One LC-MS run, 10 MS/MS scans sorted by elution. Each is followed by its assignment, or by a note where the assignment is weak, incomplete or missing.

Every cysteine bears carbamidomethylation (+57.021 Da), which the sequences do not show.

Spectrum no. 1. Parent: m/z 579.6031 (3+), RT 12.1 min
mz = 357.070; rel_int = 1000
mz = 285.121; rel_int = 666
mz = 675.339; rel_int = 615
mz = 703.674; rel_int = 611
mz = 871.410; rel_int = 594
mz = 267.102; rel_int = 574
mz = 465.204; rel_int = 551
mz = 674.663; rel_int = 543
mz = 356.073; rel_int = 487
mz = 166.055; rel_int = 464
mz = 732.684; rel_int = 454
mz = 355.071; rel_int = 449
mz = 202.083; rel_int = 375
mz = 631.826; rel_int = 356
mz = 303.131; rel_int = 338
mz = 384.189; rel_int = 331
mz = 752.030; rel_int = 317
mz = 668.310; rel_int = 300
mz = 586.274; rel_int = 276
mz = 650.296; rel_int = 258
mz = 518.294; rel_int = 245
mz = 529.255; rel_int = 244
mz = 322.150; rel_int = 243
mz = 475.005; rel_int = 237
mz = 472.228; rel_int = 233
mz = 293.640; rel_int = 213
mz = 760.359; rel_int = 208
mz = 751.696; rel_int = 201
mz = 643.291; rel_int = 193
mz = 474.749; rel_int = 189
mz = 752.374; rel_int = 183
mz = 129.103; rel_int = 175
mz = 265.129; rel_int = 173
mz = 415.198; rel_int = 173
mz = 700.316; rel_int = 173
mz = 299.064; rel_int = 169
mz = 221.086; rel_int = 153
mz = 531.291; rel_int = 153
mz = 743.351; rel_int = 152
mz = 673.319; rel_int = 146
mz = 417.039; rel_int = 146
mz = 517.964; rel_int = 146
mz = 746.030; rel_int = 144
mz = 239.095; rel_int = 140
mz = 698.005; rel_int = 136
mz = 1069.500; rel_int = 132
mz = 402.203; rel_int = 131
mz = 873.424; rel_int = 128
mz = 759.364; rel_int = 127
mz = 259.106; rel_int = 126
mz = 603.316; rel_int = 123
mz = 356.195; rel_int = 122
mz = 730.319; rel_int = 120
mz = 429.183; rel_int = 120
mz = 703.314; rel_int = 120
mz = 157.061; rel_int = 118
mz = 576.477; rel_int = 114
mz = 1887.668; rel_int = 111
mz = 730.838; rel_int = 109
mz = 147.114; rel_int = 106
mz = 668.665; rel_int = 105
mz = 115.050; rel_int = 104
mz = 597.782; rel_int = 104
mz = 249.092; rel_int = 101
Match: SNTVPAKSCQAQPTTM[Oxidation] (0.90)
Molecular formula: C69H117N21O27S2 | Share of listed intensity explained: 24% | Neutral mass: 1735.787 Da
Labelled peaks: 285.121 is b3-H2O, 267.102 is y2, 465.204 is y4, 166.055 is y1, 202.083 is b2, 303.131 is b3, 384.189 is b4-H2O, 668.310 is y12^2+, 402.203 is b4, 759.364 is y14-H2O^2+, 249.092 is y2-H2O

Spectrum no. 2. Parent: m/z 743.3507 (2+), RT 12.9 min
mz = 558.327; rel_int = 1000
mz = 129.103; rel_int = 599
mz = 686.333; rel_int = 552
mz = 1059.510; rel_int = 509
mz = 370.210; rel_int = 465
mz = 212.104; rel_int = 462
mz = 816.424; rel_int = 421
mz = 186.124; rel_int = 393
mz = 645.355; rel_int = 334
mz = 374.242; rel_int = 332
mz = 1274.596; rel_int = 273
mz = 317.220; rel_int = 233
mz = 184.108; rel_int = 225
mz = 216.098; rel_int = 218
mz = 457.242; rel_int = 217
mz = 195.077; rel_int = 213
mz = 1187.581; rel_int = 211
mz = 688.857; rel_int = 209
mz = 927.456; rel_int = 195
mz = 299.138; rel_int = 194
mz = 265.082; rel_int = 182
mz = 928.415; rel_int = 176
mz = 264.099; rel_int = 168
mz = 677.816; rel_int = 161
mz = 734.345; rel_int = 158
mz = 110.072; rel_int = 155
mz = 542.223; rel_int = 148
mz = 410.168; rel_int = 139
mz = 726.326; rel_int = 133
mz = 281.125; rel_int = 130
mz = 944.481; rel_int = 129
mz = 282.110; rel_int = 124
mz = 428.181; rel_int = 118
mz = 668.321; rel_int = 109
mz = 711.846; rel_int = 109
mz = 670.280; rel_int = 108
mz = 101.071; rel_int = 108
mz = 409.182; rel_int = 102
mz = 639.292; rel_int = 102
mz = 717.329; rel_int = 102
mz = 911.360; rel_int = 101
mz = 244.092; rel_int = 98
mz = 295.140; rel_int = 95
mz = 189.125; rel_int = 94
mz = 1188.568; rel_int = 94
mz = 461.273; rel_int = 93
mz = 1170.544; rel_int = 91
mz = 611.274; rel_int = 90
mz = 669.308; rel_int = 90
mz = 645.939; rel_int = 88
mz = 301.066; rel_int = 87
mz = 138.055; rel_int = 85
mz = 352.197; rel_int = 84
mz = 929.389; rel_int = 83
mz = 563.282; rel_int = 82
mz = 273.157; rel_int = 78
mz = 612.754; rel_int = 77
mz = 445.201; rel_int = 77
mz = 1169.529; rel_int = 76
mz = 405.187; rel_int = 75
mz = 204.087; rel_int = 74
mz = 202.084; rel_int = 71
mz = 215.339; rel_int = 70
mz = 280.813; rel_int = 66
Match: NPSQDQGNSPSGKGL (0.50); else NPSQDQGNSPSGKGI (0.50)
Leucine and isoleucine cannot be told apart here.
Neutral mass: 1484.687 Da
Labelled peaks (first sequence): 558.327 is y6, 686.333 is y14^2+, 1059.510 is y11, 370.210 is internal-PSGK, 212.104 is b2, 816.424 is y9, 186.124 is internal-GK, 645.355 is y7, 374.242 is y4, 1274.596 is y13, 317.220 is y3, 184.108 is a2, 216.098 is internal-SQ, 195.077 is b2-NH3, 1187.581 is y12, 927.456 is y10-NH3, 299.138 is b3, 677.816 is b14^2+, 734.345 is p-H2O^2+, 542.223 is b5, 410.168 is b4-NH3, 281.125 is b3-H2O, 944.481 is y10, 282.110 is b3-NH3, 428.181 is internal-PSQD, 670.280 is b6, 101.071 is imm Q, 409.182 is b4-H2O, 911.360 is b9-NH3, 244.092 is internal-QD, 189.125 is y2, 461.273 is y5, 1170.544 is y12-NH3, 273.157 is internal-SGK, 202.084 is internal-NS

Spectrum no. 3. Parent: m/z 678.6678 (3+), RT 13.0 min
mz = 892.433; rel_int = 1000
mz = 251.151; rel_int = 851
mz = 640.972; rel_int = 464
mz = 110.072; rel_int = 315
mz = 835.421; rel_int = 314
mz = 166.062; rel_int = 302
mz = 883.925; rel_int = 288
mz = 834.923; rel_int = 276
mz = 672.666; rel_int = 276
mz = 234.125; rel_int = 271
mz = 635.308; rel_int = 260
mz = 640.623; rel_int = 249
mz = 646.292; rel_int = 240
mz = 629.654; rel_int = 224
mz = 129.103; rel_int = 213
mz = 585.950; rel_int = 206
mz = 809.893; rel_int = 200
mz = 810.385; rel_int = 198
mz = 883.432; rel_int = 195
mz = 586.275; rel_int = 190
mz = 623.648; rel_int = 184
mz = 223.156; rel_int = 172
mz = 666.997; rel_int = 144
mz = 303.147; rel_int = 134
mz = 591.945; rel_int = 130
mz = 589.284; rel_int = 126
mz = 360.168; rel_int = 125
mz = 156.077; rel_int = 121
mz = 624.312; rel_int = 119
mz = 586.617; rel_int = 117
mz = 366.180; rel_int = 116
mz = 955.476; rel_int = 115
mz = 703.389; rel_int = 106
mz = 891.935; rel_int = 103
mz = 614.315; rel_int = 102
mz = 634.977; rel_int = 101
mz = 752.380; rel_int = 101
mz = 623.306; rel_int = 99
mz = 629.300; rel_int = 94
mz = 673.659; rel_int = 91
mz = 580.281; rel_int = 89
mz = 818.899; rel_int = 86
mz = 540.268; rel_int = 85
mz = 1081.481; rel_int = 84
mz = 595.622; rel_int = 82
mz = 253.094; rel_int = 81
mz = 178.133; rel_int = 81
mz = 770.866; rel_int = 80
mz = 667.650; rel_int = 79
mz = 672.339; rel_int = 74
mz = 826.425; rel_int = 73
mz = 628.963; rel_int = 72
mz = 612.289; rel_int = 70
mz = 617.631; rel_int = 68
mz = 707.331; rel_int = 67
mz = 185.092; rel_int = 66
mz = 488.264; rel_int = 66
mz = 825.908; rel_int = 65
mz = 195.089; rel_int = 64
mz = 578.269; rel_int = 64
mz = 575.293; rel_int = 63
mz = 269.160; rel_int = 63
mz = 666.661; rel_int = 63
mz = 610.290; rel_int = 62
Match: LHN[Deamidated]KQEGRDHDKSKGHF (0.98)
Molecular formula: C86H132N30O28 | Share of listed intensity explained: 49% | Neutral mass: 2032.982 Da
Labelled peaks: 892.433 is y15^2+, 251.151 is b2, 640.972 is y16^3+, 110.072 is imm H, 835.421 is y14^2+ isotope, 883.925 is y15-NH3^2+, 834.923 is y14^2+, 672.666 is p-H2O^3+, 883.432 is y15-H2O^2+, 223.156 is a2, 303.147 is y2, 360.168 is y3, 366.180 is b3, 955.476 is y8, 703.389 is y6, 540.268 is b9^2+, 253.094 is internal-HN[Deamidated], 770.866 is y13^2+, 488.264 is y4, 825.908 is y14-H2O^2+, 195.089 is internal-GH, 575.293 is y5

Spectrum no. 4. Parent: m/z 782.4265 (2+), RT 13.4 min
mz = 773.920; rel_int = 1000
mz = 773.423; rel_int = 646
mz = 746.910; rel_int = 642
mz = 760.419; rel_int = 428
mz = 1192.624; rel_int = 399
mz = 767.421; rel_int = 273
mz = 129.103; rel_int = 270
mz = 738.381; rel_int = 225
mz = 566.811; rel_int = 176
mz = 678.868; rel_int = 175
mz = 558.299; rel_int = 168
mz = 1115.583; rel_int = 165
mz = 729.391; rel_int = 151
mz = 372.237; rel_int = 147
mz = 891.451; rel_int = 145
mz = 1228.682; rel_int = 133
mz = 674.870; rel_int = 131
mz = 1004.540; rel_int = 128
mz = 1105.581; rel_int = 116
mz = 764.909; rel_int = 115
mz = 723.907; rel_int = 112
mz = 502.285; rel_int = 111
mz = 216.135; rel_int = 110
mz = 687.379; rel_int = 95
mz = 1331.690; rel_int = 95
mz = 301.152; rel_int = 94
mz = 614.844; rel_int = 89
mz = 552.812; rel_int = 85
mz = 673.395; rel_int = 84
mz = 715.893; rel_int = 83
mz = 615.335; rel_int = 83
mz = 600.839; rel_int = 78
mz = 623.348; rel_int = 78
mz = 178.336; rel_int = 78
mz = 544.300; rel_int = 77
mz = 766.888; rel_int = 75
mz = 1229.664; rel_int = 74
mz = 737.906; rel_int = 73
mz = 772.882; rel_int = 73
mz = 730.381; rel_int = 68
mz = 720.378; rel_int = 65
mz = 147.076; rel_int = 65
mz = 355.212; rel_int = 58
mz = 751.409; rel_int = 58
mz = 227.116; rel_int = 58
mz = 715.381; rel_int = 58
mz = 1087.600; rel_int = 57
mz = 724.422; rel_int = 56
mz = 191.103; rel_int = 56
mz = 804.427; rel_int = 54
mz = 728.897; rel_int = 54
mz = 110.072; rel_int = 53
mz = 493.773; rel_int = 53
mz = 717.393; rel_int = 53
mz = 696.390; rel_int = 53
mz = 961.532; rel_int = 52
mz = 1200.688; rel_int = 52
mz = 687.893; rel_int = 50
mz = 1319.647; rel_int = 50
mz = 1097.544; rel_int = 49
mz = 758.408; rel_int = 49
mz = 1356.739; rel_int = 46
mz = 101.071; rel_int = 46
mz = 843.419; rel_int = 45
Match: SKRSTISSREIQTA (0.99)
Molecular formula: C63H114N22O24 | Share of listed intensity explained: 63% | Neutral mass: 1562.838 Da
Labelled peaks: 773.920 is p-NH3^2+, 773.423 is p-H2O^2+, 760.419 is b7, 1192.624 is y11, 566.811 is b10^2+, 678.868 is b12-NH3^2+, 558.299 is b10-NH3^2+, 1115.583 is b10-NH3, 729.391 is b13-NH3^2+, 372.237 is b3, 891.451 is y8, 1228.682 is b11-NH3, 674.870 is y12^2+, 1004.540 is y9, 1105.581 is y10, 502.285 is b9^2+, 216.135 is b2, 687.379 is b12^2+, 1331.690 is y12-NH3, 301.152 is y3-H2O, 614.844 is b11-NH3^2+, 673.395 is b6, 623.348 is b11^2+, 544.300 is y10-H2O^2+, 737.906 is b13^2+, 355.212 is b3-NH3, 191.103 is y2, 804.427 is y7, 728.897 is b13-H2O^2+, 493.773 is b9-NH3^2+, 717.393 is y6, 1356.739 is b12-NH3, 101.071 is imm Q

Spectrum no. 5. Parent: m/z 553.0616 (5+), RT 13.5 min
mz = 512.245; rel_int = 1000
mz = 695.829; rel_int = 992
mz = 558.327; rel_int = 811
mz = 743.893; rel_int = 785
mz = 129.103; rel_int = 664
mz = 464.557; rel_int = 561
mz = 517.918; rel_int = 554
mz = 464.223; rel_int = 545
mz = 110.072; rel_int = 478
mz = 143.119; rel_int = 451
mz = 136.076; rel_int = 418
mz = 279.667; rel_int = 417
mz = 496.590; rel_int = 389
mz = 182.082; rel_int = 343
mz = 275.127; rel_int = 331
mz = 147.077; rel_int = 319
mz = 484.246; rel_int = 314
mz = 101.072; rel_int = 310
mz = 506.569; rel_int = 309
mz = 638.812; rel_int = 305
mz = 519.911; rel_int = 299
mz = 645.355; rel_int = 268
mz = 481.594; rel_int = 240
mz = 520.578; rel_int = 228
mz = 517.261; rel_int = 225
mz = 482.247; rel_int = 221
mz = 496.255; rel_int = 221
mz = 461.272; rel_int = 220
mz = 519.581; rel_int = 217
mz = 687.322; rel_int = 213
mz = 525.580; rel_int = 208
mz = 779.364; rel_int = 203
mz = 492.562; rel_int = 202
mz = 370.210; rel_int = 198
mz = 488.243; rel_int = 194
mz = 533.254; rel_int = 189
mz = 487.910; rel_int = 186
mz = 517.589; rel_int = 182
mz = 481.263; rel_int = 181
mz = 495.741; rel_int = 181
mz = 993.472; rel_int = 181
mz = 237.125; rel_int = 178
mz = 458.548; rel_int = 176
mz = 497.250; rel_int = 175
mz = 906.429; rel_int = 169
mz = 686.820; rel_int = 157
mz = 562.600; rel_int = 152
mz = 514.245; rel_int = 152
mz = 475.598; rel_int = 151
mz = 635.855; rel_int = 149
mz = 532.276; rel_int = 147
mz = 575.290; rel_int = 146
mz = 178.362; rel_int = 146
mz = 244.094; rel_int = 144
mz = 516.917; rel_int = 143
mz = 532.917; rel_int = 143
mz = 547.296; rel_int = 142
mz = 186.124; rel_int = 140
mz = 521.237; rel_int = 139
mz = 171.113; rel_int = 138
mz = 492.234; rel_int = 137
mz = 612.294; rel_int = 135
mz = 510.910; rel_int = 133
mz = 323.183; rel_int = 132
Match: HHKGGQAHHGTQNPSQDQGNSPSGKGL (0.90)
Molecular formula: C112H173N43O40 | Share of listed intensity explained: 38% | Neutral mass: 2760.272 Da
Labelled peaks: 695.829 is b13^2+, 558.327 is y6, 464.557 is b13^3+ isotope, 464.223 is b13^3+, 110.072 is imm H, 279.667 is y6^2+, 275.127 is b2, 101.072 is imm Q, 638.812 is b12^2+, 645.355 is y7, 517.261 is b5, 461.272 is y5, 687.322 is b13-NH3^2+, 525.580 is b15^3+, 779.364 is b15-NH3^2+, 370.210 is internal-PSGK, 495.741 is b9^2+, 686.820 is b13-H2O^2+, 171.113 is y2-H2O, 323.183 is y7^2+

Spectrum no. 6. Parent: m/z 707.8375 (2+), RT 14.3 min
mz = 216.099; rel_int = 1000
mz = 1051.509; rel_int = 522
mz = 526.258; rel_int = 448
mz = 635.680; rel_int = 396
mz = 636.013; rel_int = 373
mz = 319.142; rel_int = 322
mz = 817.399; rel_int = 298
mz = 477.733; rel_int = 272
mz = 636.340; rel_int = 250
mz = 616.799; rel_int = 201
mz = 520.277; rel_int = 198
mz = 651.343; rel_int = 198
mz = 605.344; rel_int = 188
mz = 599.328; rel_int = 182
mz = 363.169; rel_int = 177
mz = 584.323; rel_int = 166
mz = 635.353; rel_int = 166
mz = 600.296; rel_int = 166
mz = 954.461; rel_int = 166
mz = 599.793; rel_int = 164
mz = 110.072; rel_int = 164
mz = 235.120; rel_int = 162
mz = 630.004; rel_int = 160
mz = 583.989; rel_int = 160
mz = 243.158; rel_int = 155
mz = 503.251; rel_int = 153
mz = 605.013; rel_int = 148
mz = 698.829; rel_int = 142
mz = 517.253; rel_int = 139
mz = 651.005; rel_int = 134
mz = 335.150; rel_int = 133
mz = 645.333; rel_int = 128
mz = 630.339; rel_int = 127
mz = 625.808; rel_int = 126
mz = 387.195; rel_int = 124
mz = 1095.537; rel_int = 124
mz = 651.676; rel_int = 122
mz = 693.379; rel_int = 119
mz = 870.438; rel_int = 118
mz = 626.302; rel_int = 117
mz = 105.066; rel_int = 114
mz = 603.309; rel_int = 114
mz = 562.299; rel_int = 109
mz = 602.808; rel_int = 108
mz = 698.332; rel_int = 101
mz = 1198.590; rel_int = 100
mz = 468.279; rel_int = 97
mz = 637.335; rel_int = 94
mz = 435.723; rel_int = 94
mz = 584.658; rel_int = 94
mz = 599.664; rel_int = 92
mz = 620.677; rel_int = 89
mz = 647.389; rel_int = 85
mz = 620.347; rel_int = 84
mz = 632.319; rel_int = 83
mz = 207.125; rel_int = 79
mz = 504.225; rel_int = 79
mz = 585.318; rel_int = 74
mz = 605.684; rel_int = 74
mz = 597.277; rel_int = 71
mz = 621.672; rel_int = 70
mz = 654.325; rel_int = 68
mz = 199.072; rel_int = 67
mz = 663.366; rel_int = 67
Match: SQFPHGQKGQHY with an M+1 precursor (0.99)
Molecular formula: C63H88N20O18 | Share of listed intensity explained: 46% | Neutral mass: 1413.660 Da (M+1 peak)
Labelled peaks: 216.099 is b2, 1051.509 is y9, 526.258 is y9^2+, 319.142 is y2, 817.399 is y7, 477.733 is y8^2+, 616.799 is b11^2+, 363.169 is b3, 600.296 is y10^2+ isotope, 954.461 is y8, 599.793 is y10^2+, 110.072 is imm H, 235.120 is internal-PH, 698.829 is p-NH3^2+, 1095.537 is b10, 698.332 is p-H2O^2+, 1198.590 is y10, 632.319 is y5, 207.125 is internal-PH-CO, 504.225 is y4, 597.277 is b5, 199.072 is b2-NH3

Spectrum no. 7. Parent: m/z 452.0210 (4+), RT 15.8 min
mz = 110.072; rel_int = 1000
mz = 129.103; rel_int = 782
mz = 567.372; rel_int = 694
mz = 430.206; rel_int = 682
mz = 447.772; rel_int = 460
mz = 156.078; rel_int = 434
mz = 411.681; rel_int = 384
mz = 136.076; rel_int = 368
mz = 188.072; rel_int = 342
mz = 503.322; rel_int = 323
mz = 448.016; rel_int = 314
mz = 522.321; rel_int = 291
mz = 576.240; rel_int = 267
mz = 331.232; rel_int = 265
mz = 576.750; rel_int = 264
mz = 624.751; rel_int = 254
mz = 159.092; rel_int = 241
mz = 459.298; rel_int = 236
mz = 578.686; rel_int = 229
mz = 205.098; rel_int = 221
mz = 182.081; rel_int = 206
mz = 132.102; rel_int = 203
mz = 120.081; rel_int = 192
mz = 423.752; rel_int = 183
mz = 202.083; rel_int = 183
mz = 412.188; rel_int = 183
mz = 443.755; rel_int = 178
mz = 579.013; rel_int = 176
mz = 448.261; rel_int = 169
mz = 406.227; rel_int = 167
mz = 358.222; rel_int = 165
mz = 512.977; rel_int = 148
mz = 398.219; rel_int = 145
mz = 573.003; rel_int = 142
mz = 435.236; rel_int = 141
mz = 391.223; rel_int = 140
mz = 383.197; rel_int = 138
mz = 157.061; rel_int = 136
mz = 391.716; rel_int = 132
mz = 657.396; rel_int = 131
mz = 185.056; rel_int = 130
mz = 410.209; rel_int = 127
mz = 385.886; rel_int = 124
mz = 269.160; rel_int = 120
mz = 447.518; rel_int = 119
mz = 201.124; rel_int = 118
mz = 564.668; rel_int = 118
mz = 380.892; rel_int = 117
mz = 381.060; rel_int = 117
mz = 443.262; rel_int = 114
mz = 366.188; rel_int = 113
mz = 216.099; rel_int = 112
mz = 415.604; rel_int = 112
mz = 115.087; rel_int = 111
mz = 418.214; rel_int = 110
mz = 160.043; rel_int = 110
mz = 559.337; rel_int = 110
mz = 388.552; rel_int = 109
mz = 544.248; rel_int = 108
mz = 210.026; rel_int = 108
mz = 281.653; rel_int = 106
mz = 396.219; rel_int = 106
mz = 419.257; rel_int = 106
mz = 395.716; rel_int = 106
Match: ASRDNKKTRIIPRHL (0.99)
Molecular formula: C77H137N29O21 | Share of listed intensity explained: 36% | Neutral mass: 1804.055 Da
Labelled peaks: 110.072 is imm H, 567.372 is y9^2+, 430.206 is b4, 447.772 is p-NH3^4+, 503.322 is y8^2+, 522.321 is y4, 459.298 is y11^3+, 578.686 is y14^3+, 132.102 is y1, 412.188 is b4-H2O, 512.977 is b13^3+, 391.223 is internal-PRH, 391.716 is b7-H2O^2+, 269.160 is y2, 447.518 is p-H2O^4+, 544.248 is b5

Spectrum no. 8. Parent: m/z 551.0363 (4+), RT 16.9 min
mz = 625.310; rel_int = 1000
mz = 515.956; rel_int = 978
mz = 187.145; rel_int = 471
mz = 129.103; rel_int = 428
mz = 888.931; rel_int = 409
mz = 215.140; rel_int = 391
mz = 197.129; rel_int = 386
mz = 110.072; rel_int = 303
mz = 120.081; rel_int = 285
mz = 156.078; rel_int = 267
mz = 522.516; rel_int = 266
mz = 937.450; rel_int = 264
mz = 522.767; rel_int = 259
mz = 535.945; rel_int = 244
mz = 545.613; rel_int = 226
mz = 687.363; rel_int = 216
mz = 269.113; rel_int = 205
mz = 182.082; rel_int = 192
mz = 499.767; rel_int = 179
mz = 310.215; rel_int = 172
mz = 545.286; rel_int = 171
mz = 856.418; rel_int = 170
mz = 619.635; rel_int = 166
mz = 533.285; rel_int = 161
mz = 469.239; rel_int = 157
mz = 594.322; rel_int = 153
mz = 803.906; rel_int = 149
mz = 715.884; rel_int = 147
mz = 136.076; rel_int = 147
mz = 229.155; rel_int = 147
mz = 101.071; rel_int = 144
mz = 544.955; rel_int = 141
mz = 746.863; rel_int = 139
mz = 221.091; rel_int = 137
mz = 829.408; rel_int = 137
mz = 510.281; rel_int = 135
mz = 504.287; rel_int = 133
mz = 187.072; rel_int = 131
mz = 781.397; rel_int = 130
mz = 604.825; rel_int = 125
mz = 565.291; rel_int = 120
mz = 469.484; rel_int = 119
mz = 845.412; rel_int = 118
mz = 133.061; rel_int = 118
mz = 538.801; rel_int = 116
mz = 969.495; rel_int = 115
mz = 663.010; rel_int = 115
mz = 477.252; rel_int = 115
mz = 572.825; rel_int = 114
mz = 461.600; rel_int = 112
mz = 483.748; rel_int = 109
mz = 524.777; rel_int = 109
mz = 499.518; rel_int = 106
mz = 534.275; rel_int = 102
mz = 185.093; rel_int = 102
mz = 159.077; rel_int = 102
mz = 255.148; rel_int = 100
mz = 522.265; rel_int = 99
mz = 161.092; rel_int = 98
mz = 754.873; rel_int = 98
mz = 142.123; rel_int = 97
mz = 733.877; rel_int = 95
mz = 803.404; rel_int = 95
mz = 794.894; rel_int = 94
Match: ITIPSQEQEHSQKANKISY (0.90)
Molecular formula: C95H153N27O33 | Share of listed intensity explained: 37% | Neutral mass: 2200.116 Da
Labelled peaks: 625.310 is y16^3+, 187.145 is a2, 888.931 is y15^2+, 215.140 is b2, 197.129 is b2-H2O, 110.072 is imm H, 937.450 is y16^2+, 522.767 is y18^4+, 269.113 is y2, 182.082 is y1, 310.215 is b3-H2O, 136.076 is imm Y, 101.071 is imm Q, 781.397 is y13^2+, 845.412 is y14^2+, 663.010 is y17^3+

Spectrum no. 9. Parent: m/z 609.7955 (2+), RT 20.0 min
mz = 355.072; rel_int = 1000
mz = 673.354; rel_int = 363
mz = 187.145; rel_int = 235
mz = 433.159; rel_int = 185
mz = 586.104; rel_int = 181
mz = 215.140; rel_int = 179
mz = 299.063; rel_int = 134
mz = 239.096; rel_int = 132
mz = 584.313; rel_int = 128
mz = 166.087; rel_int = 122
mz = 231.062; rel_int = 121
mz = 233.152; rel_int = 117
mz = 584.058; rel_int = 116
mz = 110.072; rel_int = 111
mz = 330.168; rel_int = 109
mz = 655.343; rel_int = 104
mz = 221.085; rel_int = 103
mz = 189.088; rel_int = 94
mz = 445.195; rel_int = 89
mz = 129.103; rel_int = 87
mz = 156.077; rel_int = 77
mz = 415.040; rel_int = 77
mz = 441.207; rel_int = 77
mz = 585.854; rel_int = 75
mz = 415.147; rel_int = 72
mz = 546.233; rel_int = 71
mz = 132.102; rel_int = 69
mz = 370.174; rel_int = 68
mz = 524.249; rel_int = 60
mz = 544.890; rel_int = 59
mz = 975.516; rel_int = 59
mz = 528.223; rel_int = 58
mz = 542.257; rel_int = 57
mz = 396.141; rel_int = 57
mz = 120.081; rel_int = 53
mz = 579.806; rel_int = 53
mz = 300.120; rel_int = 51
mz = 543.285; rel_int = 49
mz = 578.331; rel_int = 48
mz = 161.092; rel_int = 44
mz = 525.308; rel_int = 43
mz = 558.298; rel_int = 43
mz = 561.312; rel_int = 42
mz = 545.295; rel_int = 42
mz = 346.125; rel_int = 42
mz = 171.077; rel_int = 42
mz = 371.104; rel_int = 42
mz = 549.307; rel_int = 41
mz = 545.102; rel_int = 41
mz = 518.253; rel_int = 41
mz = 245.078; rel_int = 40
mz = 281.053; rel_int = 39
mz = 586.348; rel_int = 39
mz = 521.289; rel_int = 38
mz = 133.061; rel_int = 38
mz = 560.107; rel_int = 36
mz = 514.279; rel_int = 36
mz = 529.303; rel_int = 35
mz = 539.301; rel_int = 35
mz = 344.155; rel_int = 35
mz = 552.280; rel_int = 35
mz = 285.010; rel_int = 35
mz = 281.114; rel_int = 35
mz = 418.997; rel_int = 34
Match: STEDLPGSQATL (0.90)
Molecular formula: C50H83N13O22 | Share of listed intensity explained: 25% | Neutral mass: 1217.576 Da
Labelled peaks: 673.354 is y7, 433.159 is b4, 215.140 is y2-H2O, 233.152 is y2, 655.343 is y7-H2O, 189.088 is b2, 415.147 is b4-H2O, 132.102 is y1, 370.174 is internal-PGSQ, 542.257 is internal-PGSQAT, 300.120 is b3-H2O, 161.092 is a2, 346.125 is internal-TED, 171.077 is b2-H2O

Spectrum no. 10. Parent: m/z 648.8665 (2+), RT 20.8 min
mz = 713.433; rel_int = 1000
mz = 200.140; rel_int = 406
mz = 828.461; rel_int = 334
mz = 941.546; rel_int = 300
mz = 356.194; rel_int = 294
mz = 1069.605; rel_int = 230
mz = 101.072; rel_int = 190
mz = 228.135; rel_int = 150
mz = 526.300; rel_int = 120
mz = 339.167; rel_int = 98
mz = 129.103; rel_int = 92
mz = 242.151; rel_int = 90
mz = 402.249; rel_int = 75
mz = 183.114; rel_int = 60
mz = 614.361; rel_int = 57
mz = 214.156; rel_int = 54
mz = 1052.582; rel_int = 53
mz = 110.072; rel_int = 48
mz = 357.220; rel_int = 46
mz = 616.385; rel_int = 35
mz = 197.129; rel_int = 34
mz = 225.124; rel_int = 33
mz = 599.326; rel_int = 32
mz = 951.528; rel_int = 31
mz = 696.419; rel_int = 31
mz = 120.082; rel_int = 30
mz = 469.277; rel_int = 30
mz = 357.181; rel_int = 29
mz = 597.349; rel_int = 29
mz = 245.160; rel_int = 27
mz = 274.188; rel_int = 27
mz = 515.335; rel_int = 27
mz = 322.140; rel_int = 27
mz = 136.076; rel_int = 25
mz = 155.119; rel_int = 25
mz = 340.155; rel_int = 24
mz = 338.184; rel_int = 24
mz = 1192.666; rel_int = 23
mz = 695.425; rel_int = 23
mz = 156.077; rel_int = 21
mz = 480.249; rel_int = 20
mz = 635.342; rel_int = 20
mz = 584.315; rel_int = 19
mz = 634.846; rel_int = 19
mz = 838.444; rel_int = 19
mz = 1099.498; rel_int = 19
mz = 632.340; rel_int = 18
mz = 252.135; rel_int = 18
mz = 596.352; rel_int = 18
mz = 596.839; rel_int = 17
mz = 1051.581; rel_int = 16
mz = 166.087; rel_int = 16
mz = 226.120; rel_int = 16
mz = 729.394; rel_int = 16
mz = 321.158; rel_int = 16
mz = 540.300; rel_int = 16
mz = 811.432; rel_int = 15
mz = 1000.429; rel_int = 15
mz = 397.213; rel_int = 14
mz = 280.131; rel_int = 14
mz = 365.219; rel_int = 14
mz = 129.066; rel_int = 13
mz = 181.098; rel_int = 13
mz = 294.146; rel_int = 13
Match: NLQIDPTIQRV (0.99)
Molecular formula: C56H97N17O18 | Share of listed intensity explained: 78% | Neutral mass: 1295.718 Da
Labelled peaks: 713.433 is y6, 200.140 is a2, 828.461 is y7, 941.546 is y8, 356.194 is b3, 1069.605 is y9, 101.072 is imm Q, 228.135 is b2, 526.300 is y9-H2O^2+, 339.167 is b3-NH3, 242.151 is internal-LQ, 402.249 is y3, 214.156 is internal-LQ-CO, 1052.582 is y9-NH3, 357.220 is y6^2+, 616.385 is y5, 469.277 is b4, 357.181 is internal-QID, 274.188 is y2, 515.335 is y4, 338.184 is b3-H2O, 695.425 is y6-H2O, 596.352 is internal-PTIQR, 811.432 is y7-NH3

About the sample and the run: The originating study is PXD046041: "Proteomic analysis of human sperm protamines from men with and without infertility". The material is from Homo sapiens. Conditions of this sample: material: sperm; extract: acid-extracted protamines, gel bands of protamine 1 and 2. The protease here was chymotrypsin. Which instrument? Orbitrap Fusion Lumos.